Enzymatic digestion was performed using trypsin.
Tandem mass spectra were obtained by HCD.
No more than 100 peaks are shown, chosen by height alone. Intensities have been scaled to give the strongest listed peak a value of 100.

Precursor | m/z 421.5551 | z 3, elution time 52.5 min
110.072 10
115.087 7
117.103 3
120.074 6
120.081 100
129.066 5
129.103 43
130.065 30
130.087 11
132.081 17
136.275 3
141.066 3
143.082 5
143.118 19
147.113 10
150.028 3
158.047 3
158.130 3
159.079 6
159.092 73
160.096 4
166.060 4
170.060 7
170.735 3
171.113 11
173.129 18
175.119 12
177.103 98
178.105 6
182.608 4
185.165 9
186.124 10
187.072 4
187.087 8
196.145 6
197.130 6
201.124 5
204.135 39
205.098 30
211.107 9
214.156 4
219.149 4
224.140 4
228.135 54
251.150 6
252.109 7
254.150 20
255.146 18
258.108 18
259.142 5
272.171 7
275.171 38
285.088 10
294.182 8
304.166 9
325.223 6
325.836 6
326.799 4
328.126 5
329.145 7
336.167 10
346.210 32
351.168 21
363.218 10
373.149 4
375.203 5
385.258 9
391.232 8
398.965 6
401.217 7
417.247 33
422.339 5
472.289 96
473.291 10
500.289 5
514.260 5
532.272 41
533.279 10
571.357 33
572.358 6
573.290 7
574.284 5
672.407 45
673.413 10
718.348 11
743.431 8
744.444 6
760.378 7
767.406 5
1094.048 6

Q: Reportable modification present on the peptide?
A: No, none to report.

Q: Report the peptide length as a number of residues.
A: The peptide is 12 residues long.

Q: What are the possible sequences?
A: GFVQIWDAAAGK
P(correct): 0.99
Other possibilities: n/a

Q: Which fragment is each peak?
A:
  147.113 y1
  204.135 y2
  275.171 y3
  346.210 y4
  417.247 y5
  532.272 y6
  718.348 y7
  205.098 b2
  304.166 b3
  129.103 y1-H2O
  130.087 y1-NH3
  186.124 y2-H2O
  514.260 y6-H2O
  351.168 y7-NH3 2+
  187.087 b2-H2O
  177.103 a2
  115.087 int. AA-CO
  129.066 int. AG
  143.082 int. AA
  187.072 int. DA
  228.135 int. VQ
  258.108 int. DAA
  329.145 int. DAAA
  373.149 int. WDA
  375.203 int. FVQ
  120.081 imm F
  159.092 imm W
  160.096 imm W M+1
  178.105 a2 M+1
  533.279 y6 M+1

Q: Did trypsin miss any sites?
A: None.

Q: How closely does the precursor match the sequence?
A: A theoretical m/z of 421.5558 puts the error at -1.6 ppm.